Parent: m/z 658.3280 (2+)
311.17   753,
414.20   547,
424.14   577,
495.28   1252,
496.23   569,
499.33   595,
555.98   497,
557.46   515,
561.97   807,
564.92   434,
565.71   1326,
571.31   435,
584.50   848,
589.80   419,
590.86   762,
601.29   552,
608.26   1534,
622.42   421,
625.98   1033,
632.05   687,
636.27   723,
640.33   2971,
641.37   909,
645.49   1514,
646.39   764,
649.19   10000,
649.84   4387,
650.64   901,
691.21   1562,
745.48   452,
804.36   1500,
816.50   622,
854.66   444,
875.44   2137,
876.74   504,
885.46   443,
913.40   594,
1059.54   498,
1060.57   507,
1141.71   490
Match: QQALAIEEEER
Assignment confidence: high, 99%
Could also be: none
Formula: C54H90N16O22 | Share of listed intensity explained: 42% | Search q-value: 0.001 | Source protein: S1 motif domain-containing protein (KP509_01G110000, A0A8T2VG93) | Position in protein: 142-152
Fragment matches:
311.17	b3-17
424.14	b4-17
561.97	y4
608.26	b6-17
649.19	precursor-18^2
691.21	y5
804.36	y6
875.44	y7
1059.54	y9

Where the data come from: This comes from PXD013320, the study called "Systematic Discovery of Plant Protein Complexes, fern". Species of origin: Ceratopteris richardii. Digestion: trypsin. The mass spectrometer was Orbitrap Fusion. The fragment scans are low resolution (about ±0.5 m/z).